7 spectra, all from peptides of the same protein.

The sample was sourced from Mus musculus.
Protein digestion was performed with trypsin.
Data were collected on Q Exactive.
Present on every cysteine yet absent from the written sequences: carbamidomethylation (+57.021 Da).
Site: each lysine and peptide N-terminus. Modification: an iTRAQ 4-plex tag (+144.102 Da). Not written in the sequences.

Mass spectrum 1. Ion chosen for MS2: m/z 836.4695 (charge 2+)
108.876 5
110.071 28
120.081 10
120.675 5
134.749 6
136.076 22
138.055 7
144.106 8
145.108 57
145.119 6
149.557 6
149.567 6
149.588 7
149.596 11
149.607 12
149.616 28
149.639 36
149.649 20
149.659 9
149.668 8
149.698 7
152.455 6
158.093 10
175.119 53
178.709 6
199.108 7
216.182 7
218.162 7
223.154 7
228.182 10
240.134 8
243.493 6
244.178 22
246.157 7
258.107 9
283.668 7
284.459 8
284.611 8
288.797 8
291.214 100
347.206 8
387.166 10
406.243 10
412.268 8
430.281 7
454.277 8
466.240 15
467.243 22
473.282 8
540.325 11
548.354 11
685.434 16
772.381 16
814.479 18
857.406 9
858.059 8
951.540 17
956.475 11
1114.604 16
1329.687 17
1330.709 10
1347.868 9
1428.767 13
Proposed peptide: VVSQYHELVVQAR (very strong)
Peak identities:
108.876 5 none
110.071 28 imm(H)
120.081 10 none
120.675 5 none
134.749 6 none
136.076 22 imm(Y)
138.055 7 none
144.106 8 none
145.108 57 intact tag
145.119 6 none
149.557 6 none
149.567 6 none
149.588 7 none
149.596 11 none
149.607 12 none
149.616 28 none
149.639 36 none
149.649 20 none
149.659 9 none
149.668 8 none
149.698 7 none
152.455 6 none
158.093 10 y1-NH3+
175.119 53 y1+
178.709 6 none
199.108 7 none
216.182 7 a1+
218.162 7 none
223.154 7 none
228.182 10 none
240.134 8 none
243.493 6 none
244.178 22 b1+
246.157 7 y2+
258.107 9 none
283.668 7 none
284.459 8 none
284.611 8 none
288.797 8 none
291.214 100 none
347.206 8 none
387.166 10 none
406.243 10 none
412.268 8 b3-H2O+
430.281 7 b3+
454.277 8 none
466.240 15 none
467.243 22 none
473.282 8 y4+
540.325 11 b4-H2O+
548.354 11 none
685.434 16 y6+
772.381 16 none
814.479 18 y7+
857.406 9 none
858.059 8 none
951.540 17 y8+
956.475 11 none
1114.604 16 y9+
1329.687 17 y11+
1330.709 10 none
1347.868 9 none
1428.767 13 y12+

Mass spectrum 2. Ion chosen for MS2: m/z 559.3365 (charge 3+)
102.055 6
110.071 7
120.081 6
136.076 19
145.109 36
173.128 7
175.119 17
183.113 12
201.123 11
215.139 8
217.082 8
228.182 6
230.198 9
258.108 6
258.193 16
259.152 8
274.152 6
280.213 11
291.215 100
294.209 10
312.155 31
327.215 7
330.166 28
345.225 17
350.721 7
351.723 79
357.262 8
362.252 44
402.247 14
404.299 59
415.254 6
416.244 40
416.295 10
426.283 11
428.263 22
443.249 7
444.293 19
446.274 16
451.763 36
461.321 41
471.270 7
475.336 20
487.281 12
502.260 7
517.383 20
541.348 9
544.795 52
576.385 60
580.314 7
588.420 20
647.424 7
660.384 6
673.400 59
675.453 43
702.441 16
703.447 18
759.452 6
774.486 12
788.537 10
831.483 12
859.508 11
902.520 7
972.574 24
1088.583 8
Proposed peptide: KAVDEAADALLK (very strong)
Peak identities:
102.055 6 imm(E)
110.071 7 none
120.081 6 none
136.076 19 none
145.109 36 intact tag
173.128 7 none
175.119 17 none
183.113 12 none
201.123 11 none
215.139 8 none
217.082 8 none
228.182 6 none
230.198 9 none
258.108 6 int AAD
258.193 16 none
259.152 8 none
274.152 6 none
280.213 11 none
291.215 100 y1+
294.209 10 b3++
312.155 31 none
327.215 7 none
330.166 28 none
345.225 17 none
350.721 7 none
351.723 79 b4++
357.262 8 none
362.252 44 none
402.247 14 none
404.299 59 y2+
415.254 6 none
416.244 40 b5++
416.295 10 none
426.283 11 none
428.263 22 none
443.249 7 b6-NH3++
444.293 19 none
446.274 16 none
451.763 36 b6++
461.321 41 none
471.270 7 none
475.336 20 none
487.281 12 b7++
502.260 7 none
517.383 20 y3+
541.348 9 none
544.795 52 b8++
576.385 60 none
580.314 7 b9++
588.420 20 y4+
647.424 7 none
660.384 6 none
673.400 59 none
675.453 43 none
702.441 16 b4+
703.447 18 y5+
759.452 6 none
774.486 12 y6+
788.537 10 none
831.483 12 b5+
859.508 11 none
902.520 7 b6+
972.574 24 none
1088.583 8 b8+

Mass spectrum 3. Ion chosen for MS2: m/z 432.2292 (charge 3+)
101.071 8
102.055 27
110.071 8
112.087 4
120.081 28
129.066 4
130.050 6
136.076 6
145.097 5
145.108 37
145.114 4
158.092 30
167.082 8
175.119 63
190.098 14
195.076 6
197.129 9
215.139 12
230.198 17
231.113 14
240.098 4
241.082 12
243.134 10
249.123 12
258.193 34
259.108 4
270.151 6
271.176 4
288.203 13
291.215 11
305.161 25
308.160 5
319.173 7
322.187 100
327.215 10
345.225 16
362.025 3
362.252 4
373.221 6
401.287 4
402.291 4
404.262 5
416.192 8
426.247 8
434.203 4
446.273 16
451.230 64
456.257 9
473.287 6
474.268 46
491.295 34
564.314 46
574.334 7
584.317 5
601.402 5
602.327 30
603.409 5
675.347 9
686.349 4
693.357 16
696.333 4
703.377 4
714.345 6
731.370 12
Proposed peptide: LSEQELEFR (very strong)
Peak identities:
101.071 8 imm(Q)
102.055 27 imm(E)
110.071 8 none
112.087 4 imm(R-NH3)
120.081 28 imm(F)
129.066 4 none
130.050 6 none
136.076 6 none
145.097 5 none
145.108 37 intact tag
145.114 4 none
158.092 30 y1-NH3+
167.082 8 none
175.119 63 y1+
190.098 14 none
195.076 6 none
197.129 9 none
215.139 12 int EL-CO
230.198 17 a1+
231.113 14 none
240.098 4 none
241.082 12 none
243.134 10 int EL
249.123 12 none
258.193 34 b1+
259.108 4 none
270.151 6 none
271.176 4 none
288.203 13 none
291.215 11 none
305.161 25 y2-NH3+
308.160 5 none
319.173 7 none
322.187 100 y2+
327.215 10 b2-H2O+
345.225 16 b2+
362.025 3 none
362.252 4 none
373.221 6 none
401.287 4 none
402.291 4 none
404.262 5 none
416.192 8 none
426.247 8 none
434.203 4 y3-NH3+
446.273 16 a3+
451.230 64 y3+
456.257 9 b3-H2O+
473.287 6 none
474.268 46 b3+
491.295 34 none
564.314 46 y4+
574.334 7 a4+
584.317 5 b4-H2O+
601.402 5 none
602.327 30 b4+
603.409 5 none
675.347 9 y5-H2O+
686.349 4 none
693.357 16 y5+
696.333 4 none
703.377 4 a5+
714.345 6 b5-NH3+
731.370 12 b5+

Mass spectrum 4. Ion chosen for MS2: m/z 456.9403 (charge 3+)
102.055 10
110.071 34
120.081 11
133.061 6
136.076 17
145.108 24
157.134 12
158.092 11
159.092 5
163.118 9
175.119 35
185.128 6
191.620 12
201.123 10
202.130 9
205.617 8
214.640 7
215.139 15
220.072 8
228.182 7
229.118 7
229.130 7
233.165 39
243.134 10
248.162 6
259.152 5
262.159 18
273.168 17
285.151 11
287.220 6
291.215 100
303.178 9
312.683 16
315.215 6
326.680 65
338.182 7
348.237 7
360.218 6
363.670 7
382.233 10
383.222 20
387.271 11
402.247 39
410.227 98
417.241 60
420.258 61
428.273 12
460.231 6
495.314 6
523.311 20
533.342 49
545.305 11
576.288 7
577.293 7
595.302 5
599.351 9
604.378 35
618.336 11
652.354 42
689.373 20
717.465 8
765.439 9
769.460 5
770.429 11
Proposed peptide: QHIELALEK (very strong)
Peak identities:
102.055 10 imm(E)
110.071 34 imm(H)
120.081 11 none
133.061 6 none
136.076 17 none
145.108 24 intact tag
157.134 12 int LA-CO
158.092 11 none
159.092 5 none
163.118 9 none
175.119 35 none
185.128 6 int LA
191.620 12 none
201.123 10 none
202.130 9 none
205.617 8 b2++
214.640 7 none
215.139 15 int IE-CO
220.072 8 none
228.182 7 none
229.118 7 none
229.130 7 none
233.165 39 none
243.134 10 int IE
248.162 6 none
259.152 5 none
262.159 18 b3++
273.168 17 b1+
285.151 11 none
287.220 6 none
291.215 100 y1+
303.178 9 none
312.683 16 none
315.215 6 none
326.680 65 b4++
338.182 7 none
348.237 7 none
360.218 6 none
363.670 7 none
382.233 10 a2+
383.222 20 b5++
387.271 11 none
402.247 39 y2-H2O+
410.227 98 b2+
417.241 60 none
420.258 61 y2+
428.273 12 none
460.231 6 none
495.314 6 a3+
523.311 20 b3+
533.342 49 y3+
545.305 11 none
576.288 7 none
577.293 7 none
595.302 5 none
599.351 9 none
604.378 35 y4+
618.336 11 none
652.354 42 b4+
689.373 20 none
717.465 8 y5+
765.439 9 b5+
769.460 5 none
770.429 11 none

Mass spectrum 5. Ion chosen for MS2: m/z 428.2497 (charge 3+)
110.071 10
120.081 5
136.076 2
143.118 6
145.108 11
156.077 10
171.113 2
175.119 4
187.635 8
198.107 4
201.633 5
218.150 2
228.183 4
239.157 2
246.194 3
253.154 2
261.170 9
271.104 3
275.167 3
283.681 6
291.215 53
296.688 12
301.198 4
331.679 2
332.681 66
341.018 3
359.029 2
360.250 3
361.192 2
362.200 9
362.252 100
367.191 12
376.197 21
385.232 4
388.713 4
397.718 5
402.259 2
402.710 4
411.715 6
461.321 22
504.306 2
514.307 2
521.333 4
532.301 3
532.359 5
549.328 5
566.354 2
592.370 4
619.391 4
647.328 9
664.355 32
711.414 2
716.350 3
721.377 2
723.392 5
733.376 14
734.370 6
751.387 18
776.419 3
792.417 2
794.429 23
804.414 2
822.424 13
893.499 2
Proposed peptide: RTFDSAVAK (very strong)
Peak identities:
110.071 10 none
120.081 5 imm(F)
136.076 2 none
143.118 6 int AV-CO
145.108 11 intact tag
156.077 10 none
171.113 2 int AV
175.119 4 none
187.635 8 none
198.107 4 none
201.633 5 b2++
218.150 2 none
228.183 4 none
239.157 2 none
246.194 3 none
253.154 2 none
261.170 9 none
271.104 3 none
275.167 3 b3++
283.681 6 none
291.215 53 y1+
296.688 12 none
301.198 4 none
331.679 2 none
332.681 66 b4++
341.018 3 none
359.029 2 none
360.250 3 none
361.192 2 none
362.200 9 none
362.252 100 y2+
367.191 12 b5-H2O++
376.197 21 b5++
385.232 4 b2-NH3+
388.713 4 none
397.718 5 none
402.259 2 b2+
402.710 4 b6-H2O++
411.715 6 b6++
461.321 22 y3+
504.306 2 none
514.307 2 none
521.333 4 a3+
532.301 3 b3-NH3+
532.359 5 y4+
549.328 5 b3+
566.354 2 none
592.370 4 none
619.391 4 y5+
647.328 9 b4-NH3+
664.355 32 b4+
711.414 2 none
716.350 3 none
721.377 2 none
723.392 5 a5+
733.376 14 b5-H2O+
734.370 6 none
751.387 18 b5+
776.419 3 none
792.417 2 none
794.429 23 a6+
804.414 2 b6-H2O+
822.424 13 b6+
893.499 2 none

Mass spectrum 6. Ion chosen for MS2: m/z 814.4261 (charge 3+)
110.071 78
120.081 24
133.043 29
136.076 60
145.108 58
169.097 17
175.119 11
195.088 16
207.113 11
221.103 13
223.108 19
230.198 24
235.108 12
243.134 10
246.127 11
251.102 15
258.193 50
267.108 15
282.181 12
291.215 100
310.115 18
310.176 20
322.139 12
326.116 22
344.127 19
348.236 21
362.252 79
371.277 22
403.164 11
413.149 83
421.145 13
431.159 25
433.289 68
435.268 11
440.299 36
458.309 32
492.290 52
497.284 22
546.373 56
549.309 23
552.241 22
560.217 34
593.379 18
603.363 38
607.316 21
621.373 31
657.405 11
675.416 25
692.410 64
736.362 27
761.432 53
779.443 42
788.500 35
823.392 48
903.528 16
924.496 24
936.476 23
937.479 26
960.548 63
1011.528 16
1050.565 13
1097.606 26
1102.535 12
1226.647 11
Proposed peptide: LLSYASYCIEHGDLELAAK (very strong)
Peak identities:
110.071 78 imm(H)
120.081 24 none
133.043 29 imm(C(cam))
136.076 60 imm(Y)
145.108 58 intact tag
169.097 17 none
175.119 11 none
195.088 16 int HG
207.113 11 int YA-CO
221.103 13 none
223.108 19 int SY-CO
230.198 24 a1+
235.108 12 int YA
243.134 10 int IE
246.127 11 none
251.102 15 int SY
258.193 50 b1+
267.108 15 int EH
282.181 12 none
291.215 100 y1+
310.115 18 int HGD
310.176 20 none
322.139 12 int SYA
326.116 22 none
344.127 19 none
348.236 21 none
362.252 79 y2+
371.277 22 b2+
403.164 11 int CIE
413.149 83 none
421.145 13 none
431.159 25 none
433.289 68 y3+
435.268 11 none
440.299 36 b3-H2O+
458.309 32 b3+
492.290 52 none
497.284 22 none
546.373 56 y4+
549.309 23 y9++
552.241 22 none
560.217 34 none
593.379 18 a4+
603.363 38 b4-H2O+
607.316 21 none
621.373 31 b4+
657.405 11 y5-H2O+
675.416 25 y5+
692.410 64 b5+
736.362 27 none
761.432 53 b6-H2O+
779.443 42 b6+
788.500 35 y6+
823.392 48 none
903.528 16 y7+
924.496 24 b7-H2O+
936.476 23 none
937.479 26 none
960.548 63 y8+
1011.528 16 none
1050.565 13 none
1097.606 26 y9+
1102.535 12 b8+
1226.647 11 y10+

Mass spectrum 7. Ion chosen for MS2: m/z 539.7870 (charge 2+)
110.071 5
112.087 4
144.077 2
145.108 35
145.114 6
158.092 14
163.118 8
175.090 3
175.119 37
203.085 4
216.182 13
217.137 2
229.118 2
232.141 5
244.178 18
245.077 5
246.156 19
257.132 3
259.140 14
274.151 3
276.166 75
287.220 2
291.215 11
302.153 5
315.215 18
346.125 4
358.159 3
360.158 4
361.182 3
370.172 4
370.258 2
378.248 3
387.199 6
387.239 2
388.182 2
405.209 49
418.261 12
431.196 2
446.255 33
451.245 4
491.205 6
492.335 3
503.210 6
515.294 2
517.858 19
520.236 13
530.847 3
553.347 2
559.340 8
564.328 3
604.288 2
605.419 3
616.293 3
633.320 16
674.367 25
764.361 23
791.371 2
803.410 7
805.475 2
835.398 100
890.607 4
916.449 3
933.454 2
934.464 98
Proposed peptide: VAMIDETR (very strong)
Peak identities:
110.071 5 none
112.087 4 imm(R-NH3)
144.077 2 none
145.108 35 intact tag
145.114 6 none
158.092 14 y1-NH3+
163.118 8 none
175.090 3 int AM-CO
175.119 37 y1+
203.085 4 int AM
216.182 13 a1+
217.137 2 none
229.118 2 int ID
232.141 5 none
244.178 18 b1+
245.077 5 int DE
246.156 19 none
257.132 3 none
259.140 14 y2-NH3+
274.151 3 none
276.166 75 y2+
287.220 2 a2+
291.215 11 none
302.153 5 none
315.215 18 b2+
346.125 4 int DET
358.159 3 int IDE
360.158 4 int MID
361.182 3 none
370.172 4 none
370.258 2 none
378.248 3 none
387.199 6 y3-H2O+
387.239 2 none
388.182 2 y3-NH3+
405.209 49 y3+
418.261 12 a3+
431.196 2 int AMID
446.255 33 b3+
451.245 4 none
491.205 6 none
492.335 3 none
503.210 6 y4-NH3+
515.294 2 none
517.858 19 none
520.236 13 y4+
530.847 3 none
553.347 2 none
559.340 8 b4+
564.328 3 none
604.288 2 none
605.419 3 none
616.293 3 y5-NH3+
633.320 16 y5+
674.367 25 b5+
764.361 23 y6+
791.371 2 none
803.410 7 b6+
805.475 2 none
835.398 100 y7+
890.607 4 none
916.449 3 none
933.454 2 none
934.464 98 none

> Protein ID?
MICOS complex subunit Mic60 (Immt, Q8CAQ8).

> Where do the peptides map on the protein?
KAVDEAADALLK (285-296), VVSQYHELVVQAR (353-365), QHIELALEK (427-435), RTFDSAVAK (442-450), LSEQELEFR (516-524), VAMIDETR (644-651), LLSYASYCIEHGDLELAAK (689-707).

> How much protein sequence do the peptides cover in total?
A total of 79 of 757 residues (10%).